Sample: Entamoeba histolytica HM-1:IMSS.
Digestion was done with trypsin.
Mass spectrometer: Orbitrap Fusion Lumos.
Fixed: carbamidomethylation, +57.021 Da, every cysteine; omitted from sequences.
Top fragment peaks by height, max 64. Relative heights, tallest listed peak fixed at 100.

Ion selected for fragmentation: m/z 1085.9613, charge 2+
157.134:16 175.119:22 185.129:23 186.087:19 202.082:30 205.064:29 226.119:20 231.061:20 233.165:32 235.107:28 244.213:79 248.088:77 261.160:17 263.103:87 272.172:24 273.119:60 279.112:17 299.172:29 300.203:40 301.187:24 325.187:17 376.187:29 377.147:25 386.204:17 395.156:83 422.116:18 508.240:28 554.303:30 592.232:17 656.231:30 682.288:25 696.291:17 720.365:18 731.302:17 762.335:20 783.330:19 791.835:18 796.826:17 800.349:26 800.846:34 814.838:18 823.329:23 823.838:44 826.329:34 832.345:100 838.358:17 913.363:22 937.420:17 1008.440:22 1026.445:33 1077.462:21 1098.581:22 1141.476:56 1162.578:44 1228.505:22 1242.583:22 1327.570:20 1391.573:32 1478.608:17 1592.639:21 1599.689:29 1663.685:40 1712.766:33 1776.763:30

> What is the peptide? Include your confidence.
GM(ox)GCPHGLSIDSYSNALFDN (confidence 99%)

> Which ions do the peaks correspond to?
157.134 → int AL-CO
185.129 → int AL
186.087 → int NA
202.082 → int SN
205.064 → b2
231.061 → y2-NH3
233.165 → int LF-CO
235.107 → int FD-CO
248.088 → y2
261.160 → int LF
263.103 → int FD
273.119 → int SNA
299.172 → int NAL
376.187 → int LFD
377.147 → y3-H2O
386.204 → int SNAL
395.156 → y3
422.116 → b4
508.240 → y4
592.232 → b6-CH4SO
656.231 → b6
696.291 → b13^2
762.335 → y7-H2O
796.826 → b15^2
823.838 → b16-NH3^2
826.329 → b8
832.345 → b16^2
913.363 → b9
1008.440 → b10-H2O
1026.445 → b10
1141.476 → b11
1228.505 → b12
1327.570 → y12-H2O
1391.573 → b13
1478.608 → b14
1592.639 → b15
1599.689 → b16-CH4SO
1663.685 → b16
1712.766 → b17-CH4SO
1776.763 → b17

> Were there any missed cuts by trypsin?
Zero.